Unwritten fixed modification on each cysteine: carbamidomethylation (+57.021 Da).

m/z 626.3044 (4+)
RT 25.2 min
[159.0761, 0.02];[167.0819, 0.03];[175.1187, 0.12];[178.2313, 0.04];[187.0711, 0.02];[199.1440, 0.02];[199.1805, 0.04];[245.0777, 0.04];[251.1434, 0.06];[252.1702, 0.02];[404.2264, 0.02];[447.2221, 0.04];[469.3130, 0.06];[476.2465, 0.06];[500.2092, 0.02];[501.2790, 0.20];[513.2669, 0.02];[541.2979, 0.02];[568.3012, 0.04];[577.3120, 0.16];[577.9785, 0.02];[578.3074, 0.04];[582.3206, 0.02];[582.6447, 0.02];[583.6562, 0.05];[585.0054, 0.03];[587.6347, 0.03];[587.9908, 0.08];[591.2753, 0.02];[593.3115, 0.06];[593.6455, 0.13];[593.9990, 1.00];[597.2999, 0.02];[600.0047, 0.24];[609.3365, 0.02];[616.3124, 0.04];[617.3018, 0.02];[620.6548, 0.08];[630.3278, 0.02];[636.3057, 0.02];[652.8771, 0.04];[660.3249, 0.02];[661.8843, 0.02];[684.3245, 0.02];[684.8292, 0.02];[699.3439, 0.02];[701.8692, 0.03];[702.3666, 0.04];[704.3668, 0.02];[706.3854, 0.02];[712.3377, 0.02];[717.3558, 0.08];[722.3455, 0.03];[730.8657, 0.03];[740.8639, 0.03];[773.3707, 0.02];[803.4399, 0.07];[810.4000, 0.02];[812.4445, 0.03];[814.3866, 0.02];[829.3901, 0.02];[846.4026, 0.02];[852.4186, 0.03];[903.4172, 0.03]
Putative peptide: IISSHGCKVDNSSLTGESEPQTR, 0.90
Modifications: only the fixed ones
Monoisotopic mass: 2501.1816 Da
Mass error: +2.7 ppm
Cleavages seen: 7 of 22
Protein's organism: Mus musculus
Precursor neutral mass: 2501.188 Da
Matched peaks:
175.1187,y1
199.1805,a2
251.1434,y4 2+
404.2264,y3
501.2790,y4
577.3120,b6-H2O
597.2999,b11-H2O 2+
630.3278,y5
684.3245,b13-H2O 2+
684.8292,b13-H2O 2+ M+1
699.3439,y6-H2O
717.3558,y6
740.8639,b14-H2O 2+
846.4026,y7
903.4172,y8

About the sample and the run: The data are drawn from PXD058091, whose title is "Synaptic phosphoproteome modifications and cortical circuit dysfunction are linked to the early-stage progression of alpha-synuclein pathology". The sample was obtained from Mus musculus. Sample conditions: strain: C57; material: sensorimotor cortex homogenate; treatment: monomeric alpha-synuclein (control); time: 3 months post-injection; extract: phosphopeptide enrichment (PolyMAC). The proteins underwent trypsin digestion. Peptides were fragmented with HCD and the spectra were recorded on Orbitrap Fusion Lumos.